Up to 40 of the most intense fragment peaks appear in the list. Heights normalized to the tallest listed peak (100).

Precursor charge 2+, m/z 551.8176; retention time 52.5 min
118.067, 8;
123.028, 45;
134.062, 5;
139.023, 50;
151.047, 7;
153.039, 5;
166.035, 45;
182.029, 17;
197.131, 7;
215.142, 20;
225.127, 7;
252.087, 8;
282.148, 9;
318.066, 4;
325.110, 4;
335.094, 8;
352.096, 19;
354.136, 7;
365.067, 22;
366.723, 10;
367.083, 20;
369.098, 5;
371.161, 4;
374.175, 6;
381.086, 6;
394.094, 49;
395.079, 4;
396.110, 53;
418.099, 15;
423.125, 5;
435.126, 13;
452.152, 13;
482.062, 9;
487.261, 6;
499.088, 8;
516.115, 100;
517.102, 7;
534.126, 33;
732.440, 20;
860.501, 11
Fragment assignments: y(6) (732.440), y(6)++ (366.723), y(8) (860.501), b(2)-H2O (225.127), b(3)-H2O (282.148), a(2) (215.142)
Possible identities:
- EIGAPFELVK | 60%

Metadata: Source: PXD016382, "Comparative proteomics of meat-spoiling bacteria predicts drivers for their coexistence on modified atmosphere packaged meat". Recorded for this sample: material: bacterial cells; medium: meat simulation medium; time: exponential growth phase. The sample was digested using trypsin. Recorded with HCD fragmentation (instrument: Q Exactive HF-X).